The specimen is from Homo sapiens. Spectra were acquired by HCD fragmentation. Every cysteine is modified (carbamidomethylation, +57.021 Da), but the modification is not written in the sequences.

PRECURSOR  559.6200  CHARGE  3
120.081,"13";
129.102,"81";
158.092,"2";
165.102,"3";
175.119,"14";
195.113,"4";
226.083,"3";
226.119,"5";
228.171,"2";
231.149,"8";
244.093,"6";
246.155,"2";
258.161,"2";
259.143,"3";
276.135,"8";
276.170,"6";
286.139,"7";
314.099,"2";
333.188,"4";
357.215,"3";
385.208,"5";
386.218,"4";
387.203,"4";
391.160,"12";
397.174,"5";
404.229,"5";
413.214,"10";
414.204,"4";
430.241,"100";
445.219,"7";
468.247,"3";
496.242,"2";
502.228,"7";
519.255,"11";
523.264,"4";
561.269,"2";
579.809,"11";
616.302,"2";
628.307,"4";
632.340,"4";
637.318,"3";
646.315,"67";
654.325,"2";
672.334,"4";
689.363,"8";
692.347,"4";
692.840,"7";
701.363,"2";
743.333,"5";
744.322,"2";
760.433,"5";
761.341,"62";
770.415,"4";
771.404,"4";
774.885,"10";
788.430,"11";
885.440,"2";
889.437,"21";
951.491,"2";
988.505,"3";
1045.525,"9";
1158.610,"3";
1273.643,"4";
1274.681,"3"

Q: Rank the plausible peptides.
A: KFQDLGVKN[Deamidated]SEPSAR
Match probability: 90%
Other contenders: none close

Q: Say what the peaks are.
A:
- y1 +R, 175.119
- y2 +A, 246.155
- y3 +S, 333.188
- y4 +P, 430.241
- y6 +SE, 646.315
- y7 +N[Deamidated], 761.341
- y8 +K, 889.437
- y8²⁺, 445.219
- y9 +V, 988.505
- y10 +G, 1045.525
- y10²⁺, 523.264
- y11 +L, 1158.610
- y11²⁺, 579.809
- y12 +D, 1273.643
- y12²⁺, 637.318
- y14²⁺ +FQ, 774.885
- b2 +KF, 276.170
- b3 +Q, 404.229
- b4 +D, 519.255
- b5 +L, 632.340
- b6 +G, 689.363
- b7 +V, 788.430
- y1-NH3, 158.092
- y4-NH3, 413.214
- y6-H2O, 628.307
- y7-H2O, 743.333
- y7-NH3, 744.322
- y13-H2O²⁺, 692.347
- y13-NH3²⁺, 692.840
- b2-H2O, 258.161
- b2-NH3, 259.143
- b3-H2O, 386.218
- b3-NH3, 387.203
- b4-NH3, 502.228
- b6-NH3, 672.334
- b7-H2O, 770.415
- b7-NH3, 771.404
- a7, 760.433
- internal-VK, 228.171
- internal-QD, 244.093
- internal-FQ, 276.135
- internal-DLG, 286.139
- internal-DLGV, 385.208
- internal-FQD, 391.160
- imm(F), 120.081

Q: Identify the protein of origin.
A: Septin-9 (SEPTIN9, Q9UHD8), residues 62 to 76.

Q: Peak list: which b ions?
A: b2, b3, b4, b5, b6 and b7.